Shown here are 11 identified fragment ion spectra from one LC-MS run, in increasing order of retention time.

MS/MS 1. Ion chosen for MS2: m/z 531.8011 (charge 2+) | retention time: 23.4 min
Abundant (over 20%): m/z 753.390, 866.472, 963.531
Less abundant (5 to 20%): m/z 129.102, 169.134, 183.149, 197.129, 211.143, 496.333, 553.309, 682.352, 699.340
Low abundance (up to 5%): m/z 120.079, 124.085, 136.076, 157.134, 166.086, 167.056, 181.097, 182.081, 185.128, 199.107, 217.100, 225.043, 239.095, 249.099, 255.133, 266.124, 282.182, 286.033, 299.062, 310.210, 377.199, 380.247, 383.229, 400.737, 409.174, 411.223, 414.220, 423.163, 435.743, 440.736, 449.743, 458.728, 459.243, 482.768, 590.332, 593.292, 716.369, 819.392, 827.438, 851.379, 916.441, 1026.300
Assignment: VPLAESKRY
Estimated confidence: confident, 99%
Matched peaks: y1+ 182.081, y4+ 553.309, y5+ 682.352, y6+ 753.390, y6++ 377.199, y7+ 866.472, y8+ 963.531, b2+ 197.129, b3+ 310.210, a2+ 169.134, int LA-CO 157.134, int PL-CO 183.149, int LA 185.128, int PL 211.143, int PLA 282.182, int PLAE 411.223, imm(Y) 136.076

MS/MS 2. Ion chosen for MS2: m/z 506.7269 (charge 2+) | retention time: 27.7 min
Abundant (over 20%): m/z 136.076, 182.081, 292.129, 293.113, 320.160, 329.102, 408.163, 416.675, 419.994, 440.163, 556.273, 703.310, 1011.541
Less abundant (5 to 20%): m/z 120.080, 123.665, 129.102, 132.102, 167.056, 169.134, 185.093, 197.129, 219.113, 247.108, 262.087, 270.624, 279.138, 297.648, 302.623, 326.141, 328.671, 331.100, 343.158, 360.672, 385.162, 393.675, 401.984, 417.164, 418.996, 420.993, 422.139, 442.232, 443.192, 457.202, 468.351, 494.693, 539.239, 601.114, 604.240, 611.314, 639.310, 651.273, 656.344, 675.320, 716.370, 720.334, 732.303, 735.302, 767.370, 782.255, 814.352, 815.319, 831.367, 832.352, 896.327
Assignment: VPSSANM[Oxidation]QY
Estimated confidence: confident, 99%
Matched peaks: y1+ 182.081, b2+ 197.129, b5+ 442.232, b6+ 556.273, b7+ 703.310, b8+ 831.367, y2-H2O+ 292.129, y2-NH3+ 293.113, b7-CH4SO+ 639.310, b8-CH4SO+ 767.370, a2+ 169.134, int PSSAN 457.202, int PSSANM[Oxidation] 604.240, imm(Y) 136.076

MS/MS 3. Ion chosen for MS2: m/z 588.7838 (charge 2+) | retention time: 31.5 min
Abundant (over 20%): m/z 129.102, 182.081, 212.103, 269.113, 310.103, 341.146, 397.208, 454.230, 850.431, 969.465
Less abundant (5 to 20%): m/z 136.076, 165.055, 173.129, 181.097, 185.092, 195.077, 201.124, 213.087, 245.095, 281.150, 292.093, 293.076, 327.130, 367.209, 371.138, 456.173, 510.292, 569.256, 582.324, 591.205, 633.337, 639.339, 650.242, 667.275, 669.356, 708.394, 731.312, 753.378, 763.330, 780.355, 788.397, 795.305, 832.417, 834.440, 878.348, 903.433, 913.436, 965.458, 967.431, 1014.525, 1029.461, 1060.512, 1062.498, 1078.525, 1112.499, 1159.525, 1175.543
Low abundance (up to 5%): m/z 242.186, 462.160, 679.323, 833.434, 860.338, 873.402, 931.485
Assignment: NPDPNEIKSY
Estimated confidence: confident, 99%
Matched peaks: y1+ 182.081, y2+ 269.113, y3+ 397.208, y4+ 510.292, y5+ 639.339, y6+ 753.378, y7+ 850.431, y8+ 965.458, b2+ 212.103, b3+ 327.130, b6+ 667.275, b7+ 780.355, y7-H2O+ 832.417, b2-NH3+ 195.077, b3-NH3+ 310.103, b6-NH3+ 650.242, b7-NH3+ 763.330, int PD-CO 185.092, int PD 213.087, int IK 242.186, int PNE 341.146, int PNEI 454.230, int DPNE 456.173, int PNEIK 582.324, int PNEIKS 669.356, imm(Y) 136.076

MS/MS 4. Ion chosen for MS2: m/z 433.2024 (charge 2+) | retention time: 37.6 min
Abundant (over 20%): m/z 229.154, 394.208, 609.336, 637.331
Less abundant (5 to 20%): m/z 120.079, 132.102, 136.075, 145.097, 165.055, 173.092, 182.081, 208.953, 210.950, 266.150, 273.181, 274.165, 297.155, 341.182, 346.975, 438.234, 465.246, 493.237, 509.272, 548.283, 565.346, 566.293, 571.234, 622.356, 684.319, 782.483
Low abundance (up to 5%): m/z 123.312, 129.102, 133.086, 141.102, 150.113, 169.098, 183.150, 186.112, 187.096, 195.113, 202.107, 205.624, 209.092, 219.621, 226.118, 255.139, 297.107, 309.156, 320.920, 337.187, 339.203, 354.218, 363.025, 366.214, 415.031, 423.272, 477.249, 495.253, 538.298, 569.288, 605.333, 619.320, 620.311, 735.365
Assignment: LPAGTEDY
Estimated confidence: probable, 85%
Alternatives: QLPETDY (unlikely, 5%)
The fragments do not clearly separate these candidates.
Matched peaks (top candidate): y1+ 182.081, y2+ 297.107, b4+ 339.203, b6+ 569.288, b7+ 684.319, a2+ 183.150, imm(Y) 136.075

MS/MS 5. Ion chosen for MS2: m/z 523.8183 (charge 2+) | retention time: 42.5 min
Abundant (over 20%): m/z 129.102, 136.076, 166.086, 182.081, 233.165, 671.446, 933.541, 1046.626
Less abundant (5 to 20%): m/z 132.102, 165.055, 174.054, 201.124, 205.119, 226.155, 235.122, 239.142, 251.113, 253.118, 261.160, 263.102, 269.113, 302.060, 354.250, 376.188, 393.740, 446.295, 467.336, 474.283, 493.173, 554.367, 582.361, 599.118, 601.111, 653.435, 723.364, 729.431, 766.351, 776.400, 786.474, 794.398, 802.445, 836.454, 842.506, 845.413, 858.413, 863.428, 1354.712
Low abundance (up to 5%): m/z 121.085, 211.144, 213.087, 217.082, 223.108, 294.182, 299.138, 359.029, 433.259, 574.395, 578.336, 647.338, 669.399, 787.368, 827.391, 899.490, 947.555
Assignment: LFDPKKLSV
Estimated confidence: confident, 99%
Matched peaks: y2+ 205.119, y4+ 446.295, y5+ 574.395, y6+ 671.446, y7+ 786.474, y7++ 393.740, y8+ 933.541, b2+ 261.160, b3+ 376.188, b6+ 729.431, b7+ 842.506, y6-H2O+ 653.435, a2+ 233.165, precursor+ 1046.626, int PKK 354.250, int PKKL 467.336, int PKKLS 554.367

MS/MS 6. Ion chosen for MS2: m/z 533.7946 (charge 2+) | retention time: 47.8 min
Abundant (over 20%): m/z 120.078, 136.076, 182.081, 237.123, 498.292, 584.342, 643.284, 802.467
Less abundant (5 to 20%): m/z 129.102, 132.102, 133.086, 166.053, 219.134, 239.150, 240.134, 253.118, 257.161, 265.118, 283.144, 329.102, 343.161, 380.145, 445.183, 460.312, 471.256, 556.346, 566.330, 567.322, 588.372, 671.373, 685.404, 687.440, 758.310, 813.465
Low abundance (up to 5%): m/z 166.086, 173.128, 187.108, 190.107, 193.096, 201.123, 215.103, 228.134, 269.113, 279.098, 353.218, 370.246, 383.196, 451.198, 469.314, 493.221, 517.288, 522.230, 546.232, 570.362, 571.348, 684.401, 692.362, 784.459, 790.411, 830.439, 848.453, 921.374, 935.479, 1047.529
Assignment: TYDVQKLSL
Estimated confidence: confident, 99%
Matched peaks: y1+ 132.102, y2+ 219.134, y4+ 460.312, y5+ 588.372, y6+ 687.440, y7+ 802.467, b2+ 265.118, b3+ 380.145, b7+ 848.453, b8+ 935.479, y2-H2O+ 201.123, y5-H2O+ 570.362, y5-NH3+ 571.348, y7-H2O+ 784.459, b7-H2O+ 830.439, a2+ 237.123, int DVQ 343.161, int QKL 370.246, int VQKL 469.314, int DVQK 471.256, imm(Y) 136.076

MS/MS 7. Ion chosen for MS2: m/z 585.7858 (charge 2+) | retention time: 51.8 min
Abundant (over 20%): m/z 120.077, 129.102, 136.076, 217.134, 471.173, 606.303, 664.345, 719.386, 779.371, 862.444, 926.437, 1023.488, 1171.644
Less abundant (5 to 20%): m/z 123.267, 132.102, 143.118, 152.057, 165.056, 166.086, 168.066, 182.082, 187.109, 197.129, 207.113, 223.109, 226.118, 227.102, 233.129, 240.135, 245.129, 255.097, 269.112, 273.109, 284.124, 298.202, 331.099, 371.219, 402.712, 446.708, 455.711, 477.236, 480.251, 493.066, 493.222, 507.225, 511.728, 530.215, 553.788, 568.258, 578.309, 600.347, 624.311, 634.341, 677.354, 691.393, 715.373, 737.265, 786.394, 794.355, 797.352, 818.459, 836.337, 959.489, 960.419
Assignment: FPFDTRQM[Oxidation]L
Estimated confidence: confident, 99%
Matched peaks: y1+ 132.102, y5+ 664.345, y6+ 779.371, y7+ 926.437, y8+ 1023.488, b2+ 245.129, b4+ 507.225, y5-CH4SO+ 600.347, y6-CH4SO+ 715.373, y7-CH4SO+ 862.444, y8-CH4SO+ 959.489, b8-NH3++ 511.728, a2+ 217.134, precursor-CH4SO++ 553.788

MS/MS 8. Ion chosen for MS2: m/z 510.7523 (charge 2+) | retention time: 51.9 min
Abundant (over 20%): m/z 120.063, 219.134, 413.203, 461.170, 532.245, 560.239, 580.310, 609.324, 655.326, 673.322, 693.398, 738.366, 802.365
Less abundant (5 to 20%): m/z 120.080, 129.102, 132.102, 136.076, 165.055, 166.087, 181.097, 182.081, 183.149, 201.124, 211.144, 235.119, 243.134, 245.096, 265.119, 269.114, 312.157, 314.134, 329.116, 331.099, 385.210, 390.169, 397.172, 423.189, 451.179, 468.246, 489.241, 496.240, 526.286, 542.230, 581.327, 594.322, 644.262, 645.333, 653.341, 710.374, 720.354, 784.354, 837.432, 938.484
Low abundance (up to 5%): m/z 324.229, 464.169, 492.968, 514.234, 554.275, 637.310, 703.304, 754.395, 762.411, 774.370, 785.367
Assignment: M[Oxidation]PTDVLEVT
Estimated confidence: probable, 95%
Matched peaks: y1+ 120.063, y2+ 219.134, b2+ 245.096, b4+ 461.170, b5+ 560.239, b6+ 673.322, b7+ 802.365, y2-H2O+ 201.124, b2-CH4SO+ 181.097, b4-CH4SO+ 397.172, b5-CH4SO+ 496.240, b5-H2O+ 542.230, b6-CH4SO+ 609.324, b7-CH4SO+ 738.366, b7-H2O+ 784.354, b8-CH4SO+ 837.432, a5+ 532.245, a7+ 774.370, int LE 243.134, int PTD 314.134, int PTDV 413.203, int PTDVL 526.286, int PTDVLE 655.326

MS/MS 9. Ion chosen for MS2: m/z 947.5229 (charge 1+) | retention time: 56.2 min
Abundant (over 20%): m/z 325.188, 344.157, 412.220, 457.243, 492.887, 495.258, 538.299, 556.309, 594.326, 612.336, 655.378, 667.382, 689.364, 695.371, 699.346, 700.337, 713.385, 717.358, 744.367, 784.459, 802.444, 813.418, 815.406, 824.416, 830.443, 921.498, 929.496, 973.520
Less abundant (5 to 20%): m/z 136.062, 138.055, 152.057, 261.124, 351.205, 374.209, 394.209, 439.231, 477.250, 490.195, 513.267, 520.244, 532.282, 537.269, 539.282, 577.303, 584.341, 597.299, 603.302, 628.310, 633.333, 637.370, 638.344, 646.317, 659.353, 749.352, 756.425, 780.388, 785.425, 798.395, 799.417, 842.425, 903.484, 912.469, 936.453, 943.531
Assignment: YPIGTNAIV
Estimated confidence: confident, 99%
Matched peaks: y8+ 784.459, b2+ 261.124, b3+ 374.209, b5+ 532.282, b6+ 646.317, b7+ 717.358, b8+ 830.443, y6-H2O+ 556.309, b6-H2O+ 628.310, b7-H2O+ 699.346, b7-NH3+ 700.337, b8-NH3+ 813.418, a7+ 689.364, a8+ 802.444, int GTNA 344.157

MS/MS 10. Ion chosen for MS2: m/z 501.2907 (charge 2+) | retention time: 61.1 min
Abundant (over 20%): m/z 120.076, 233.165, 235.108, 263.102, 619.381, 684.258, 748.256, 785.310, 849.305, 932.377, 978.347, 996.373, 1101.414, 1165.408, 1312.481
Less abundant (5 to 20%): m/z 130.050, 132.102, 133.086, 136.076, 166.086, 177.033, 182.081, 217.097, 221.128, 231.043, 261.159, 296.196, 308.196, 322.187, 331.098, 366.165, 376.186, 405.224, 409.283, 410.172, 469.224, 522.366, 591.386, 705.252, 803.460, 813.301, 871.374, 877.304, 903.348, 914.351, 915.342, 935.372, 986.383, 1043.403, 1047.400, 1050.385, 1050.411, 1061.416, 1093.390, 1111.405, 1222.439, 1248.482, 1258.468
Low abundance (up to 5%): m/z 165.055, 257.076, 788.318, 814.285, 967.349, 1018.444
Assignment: LPVVIISNM[Oxidation]
Estimated confidence: probable, 85%
Matched peaks: b4+ 409.283, b5+ 522.366

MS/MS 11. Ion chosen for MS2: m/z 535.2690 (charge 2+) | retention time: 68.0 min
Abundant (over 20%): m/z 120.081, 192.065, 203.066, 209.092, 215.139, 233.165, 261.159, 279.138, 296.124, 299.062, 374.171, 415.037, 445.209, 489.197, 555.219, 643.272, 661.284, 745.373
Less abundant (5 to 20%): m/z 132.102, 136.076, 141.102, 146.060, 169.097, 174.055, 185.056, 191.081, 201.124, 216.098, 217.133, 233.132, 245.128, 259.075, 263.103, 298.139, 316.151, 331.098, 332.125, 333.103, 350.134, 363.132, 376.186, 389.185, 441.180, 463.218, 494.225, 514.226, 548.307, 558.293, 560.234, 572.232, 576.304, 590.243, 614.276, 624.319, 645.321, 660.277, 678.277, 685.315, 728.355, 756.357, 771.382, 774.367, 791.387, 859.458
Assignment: LFDSLSQM[Oxidation]L
Estimated confidence: confident, 99%
Matched peaks: y1+ 132.102, y2+ 279.138, y4+ 494.225, b2+ 261.159, b3+ 376.186, b4+ 463.218, b5+ 576.304, b7+ 791.387, y2-CH4SO+ 215.139, y3-H2O+ 389.185, y7-CH4SO+ 745.373, b4-H2O+ 445.209, b5-H2O+ 558.293, b6-H2O+ 645.321, b7-NH3+ 774.367, a2+ 233.165, a5+ 548.307, int DSL-H2O 298.139, int DSL 316.151, int FDS-H2O 332.125, int FDS 350.134, int SQM[Oxidation] 363.132, imm(F) 120.081

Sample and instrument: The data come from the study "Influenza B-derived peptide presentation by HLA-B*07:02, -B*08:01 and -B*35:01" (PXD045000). The biological material was derived from Homo sapiens. The sample: strain: C1R.B*35:01; material: B-lymphoblastoid cells; genotype: transfected with HLA-B*35:01; treatment: uninfected; extract: HLA class I peptides immunopurified with W6/32 antibody; fraction: pool 9. No protease step here; the peptides were measured undigested. Tandem mass spectra were obtained on Q Exactive.